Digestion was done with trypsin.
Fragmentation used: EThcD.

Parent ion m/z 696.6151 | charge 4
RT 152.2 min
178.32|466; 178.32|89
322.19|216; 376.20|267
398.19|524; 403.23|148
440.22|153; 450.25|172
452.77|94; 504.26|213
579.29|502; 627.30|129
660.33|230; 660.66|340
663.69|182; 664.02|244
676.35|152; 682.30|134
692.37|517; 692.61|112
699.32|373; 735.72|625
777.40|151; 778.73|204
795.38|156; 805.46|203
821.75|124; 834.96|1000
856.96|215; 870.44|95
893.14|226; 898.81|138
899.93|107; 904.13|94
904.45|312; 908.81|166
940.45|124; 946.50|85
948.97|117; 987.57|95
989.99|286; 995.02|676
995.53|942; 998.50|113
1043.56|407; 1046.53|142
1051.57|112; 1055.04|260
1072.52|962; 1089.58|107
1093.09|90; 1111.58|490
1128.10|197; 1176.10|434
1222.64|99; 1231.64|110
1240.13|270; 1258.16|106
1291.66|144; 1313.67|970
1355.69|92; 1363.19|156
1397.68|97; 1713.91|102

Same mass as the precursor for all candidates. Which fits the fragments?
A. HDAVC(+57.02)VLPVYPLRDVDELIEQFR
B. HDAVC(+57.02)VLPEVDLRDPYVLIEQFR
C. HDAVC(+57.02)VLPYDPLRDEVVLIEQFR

Answer: C

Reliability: very likely
Peak annotations: c22^2 (1313.67) | c9 (1072.52) | y16^2 13C (995.53) | y16^2 (995.02) | b19^3 (735.72) | b7^2 (398.19) | y5 (692.37) | y4 (579.29) | c19^2 (1111.58) | c20^2 (1176.10) | z17^2 (1043.56) | c6 (699.32) | b17^3 13C (660.66) | b17^2 (989.99) | c21^2 (1240.13) | c18^2 (1055.04) | y16^3 13C (664.02) | b17^3 (660.33) | y2 (322.19) | z14^2 (856.96) | b20^3 (778.73) | y6 (805.46) | y16^3 (663.69) | y3 (450.25) | b7 (795.38) | c4 (440.22) | z5 (676.35) | c13^2 (777.40) | y6^2 (403.23) | b18^2 (1046.53) | b6 (682.30) | b16^3 (627.30) | b16^2 (940.45) | c16^2 (948.97) | c17^2 (998.50) | y17^2 (1051.57) | z10 (1231.64) | z21^2 (1258.16) | z14+1 (1713.91) | z20^2 (1222.64) | c12 (1397.68) | b22^3 (870.44) | z8 (987.57) | y7^2 (452.77) | z18^2 (1093.09) | y15^2 (946.50)